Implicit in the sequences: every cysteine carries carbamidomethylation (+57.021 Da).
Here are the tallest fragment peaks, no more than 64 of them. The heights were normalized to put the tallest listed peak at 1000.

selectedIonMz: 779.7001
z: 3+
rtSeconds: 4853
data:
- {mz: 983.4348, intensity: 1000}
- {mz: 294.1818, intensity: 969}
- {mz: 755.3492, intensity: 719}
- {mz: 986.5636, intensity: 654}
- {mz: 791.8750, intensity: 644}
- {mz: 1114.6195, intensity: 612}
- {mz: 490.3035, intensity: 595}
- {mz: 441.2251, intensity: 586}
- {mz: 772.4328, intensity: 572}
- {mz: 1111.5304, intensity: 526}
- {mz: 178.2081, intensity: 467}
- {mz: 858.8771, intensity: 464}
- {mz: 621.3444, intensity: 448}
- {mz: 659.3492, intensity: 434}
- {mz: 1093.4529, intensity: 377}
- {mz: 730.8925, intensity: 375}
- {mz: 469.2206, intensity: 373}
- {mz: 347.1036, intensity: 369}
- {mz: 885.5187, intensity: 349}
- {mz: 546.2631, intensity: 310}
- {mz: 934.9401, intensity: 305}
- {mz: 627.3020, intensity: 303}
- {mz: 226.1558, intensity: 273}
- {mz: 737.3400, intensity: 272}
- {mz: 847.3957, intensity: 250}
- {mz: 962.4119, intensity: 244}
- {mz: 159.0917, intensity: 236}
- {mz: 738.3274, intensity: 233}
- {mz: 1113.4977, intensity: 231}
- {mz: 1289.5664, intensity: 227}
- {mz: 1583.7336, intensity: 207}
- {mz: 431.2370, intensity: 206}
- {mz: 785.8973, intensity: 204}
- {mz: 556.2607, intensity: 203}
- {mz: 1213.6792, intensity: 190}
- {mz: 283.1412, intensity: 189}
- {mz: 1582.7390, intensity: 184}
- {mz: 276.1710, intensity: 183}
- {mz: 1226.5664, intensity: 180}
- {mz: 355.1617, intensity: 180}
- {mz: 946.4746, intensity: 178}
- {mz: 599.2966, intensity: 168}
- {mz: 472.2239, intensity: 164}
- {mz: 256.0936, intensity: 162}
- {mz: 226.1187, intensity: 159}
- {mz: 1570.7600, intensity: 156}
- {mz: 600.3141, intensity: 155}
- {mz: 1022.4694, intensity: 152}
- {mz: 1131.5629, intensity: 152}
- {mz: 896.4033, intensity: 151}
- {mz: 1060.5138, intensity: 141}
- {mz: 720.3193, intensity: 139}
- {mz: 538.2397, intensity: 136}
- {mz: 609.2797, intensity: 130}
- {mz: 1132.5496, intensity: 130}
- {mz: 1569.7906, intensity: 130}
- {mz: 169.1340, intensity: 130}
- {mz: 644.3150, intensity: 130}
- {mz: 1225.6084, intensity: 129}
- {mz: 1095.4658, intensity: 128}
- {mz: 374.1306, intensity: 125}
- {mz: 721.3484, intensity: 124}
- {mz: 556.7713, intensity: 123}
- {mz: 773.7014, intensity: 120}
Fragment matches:
| m/z | ion |
|---|---|
| 294.1818 | y2 |
| 490.3035 | y4 |
| 621.3444 | y5 |
| 896.4033 | y7 |
| 983.4348 | y8 |
| 1111.5304 | y9 |
| 1582.7390 | y13 |
| 791.8750 | y13^2 |
| 934.9401 | y16^2 |
| 226.1187 | b2 |
| 283.1412 | b3 |
| 469.2206 | b4 |
| 755.3492 | b7 |
| 1226.5664 | b11 |
| 721.3484 | b13^2 |
| 858.8771 | b15^2 |
| 1022.4694 | b18^2 |
| 276.1710 | y2-H2O |
| 847.3957 | y14-NH3^2 |
| 538.2397 | b5-H2O |
| 609.2797 | b6-H2O |
| 737.3400 | b7-H2O |
| 738.3274 | b7-NH3 |
| 1095.4658 | b10-H2O |
| 441.2251 | a4 |
| 773.7014 | precursor-H2O^3 |
| 472.2239 | internal-PTCI |
| 159.0917 | immonium W |
| 1583.7336 | y13 M+1 |
Peptide call: KN(-17.03)GWSAQPTCIKSCDMPVFK (low, 55%) or KNGWSAQ(-17.03)PTCIKSCDMPVFK (very low, 10%) or other (very low, 35%)
Measured neutral mass: 2336.078 Da

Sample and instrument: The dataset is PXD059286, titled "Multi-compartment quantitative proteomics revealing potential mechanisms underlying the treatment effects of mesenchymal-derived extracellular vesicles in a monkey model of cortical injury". The sample originates from Macaca mulatta. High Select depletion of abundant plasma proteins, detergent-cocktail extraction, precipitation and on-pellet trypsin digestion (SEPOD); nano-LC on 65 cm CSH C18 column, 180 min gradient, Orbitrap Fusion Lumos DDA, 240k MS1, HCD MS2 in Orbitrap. The peptides result from digestion with trypsin. How were the spectra acquired? On Orbitrap Fusion Lumos, using HCD.